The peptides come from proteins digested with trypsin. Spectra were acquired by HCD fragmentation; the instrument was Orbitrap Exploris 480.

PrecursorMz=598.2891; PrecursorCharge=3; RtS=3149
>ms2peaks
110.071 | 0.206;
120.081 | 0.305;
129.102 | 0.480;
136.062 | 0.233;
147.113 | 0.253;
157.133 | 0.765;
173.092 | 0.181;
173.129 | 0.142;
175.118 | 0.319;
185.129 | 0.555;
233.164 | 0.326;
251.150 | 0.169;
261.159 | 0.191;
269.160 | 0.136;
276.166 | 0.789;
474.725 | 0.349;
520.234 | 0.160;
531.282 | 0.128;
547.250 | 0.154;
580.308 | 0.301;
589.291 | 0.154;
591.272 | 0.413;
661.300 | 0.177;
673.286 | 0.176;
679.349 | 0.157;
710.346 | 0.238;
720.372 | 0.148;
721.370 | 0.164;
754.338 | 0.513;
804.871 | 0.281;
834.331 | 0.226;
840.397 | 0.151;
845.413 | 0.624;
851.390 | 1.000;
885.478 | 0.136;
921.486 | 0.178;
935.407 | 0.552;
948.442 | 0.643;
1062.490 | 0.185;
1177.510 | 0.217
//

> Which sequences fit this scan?
LATAMKDNPPYAEDTR
Assignment confidence: 0.99

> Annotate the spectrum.
851.390	y7+
276.166	y2+
157.133	a2+
948.442	y8+
845.413	b8+
185.129	b2+
754.338	y6+
591.272	y5+
474.725	y8++
175.118	y1+
804.871	y14++
1177.510	y10+
1062.490	y9+
173.092	internal AT
673.286	internal PPYAED
520.234	y4+
840.397	y15++

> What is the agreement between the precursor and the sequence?
Calculated m/z: 598.2893; error: -0.4 ppm.

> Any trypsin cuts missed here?
1, on the C-terminal side of K6.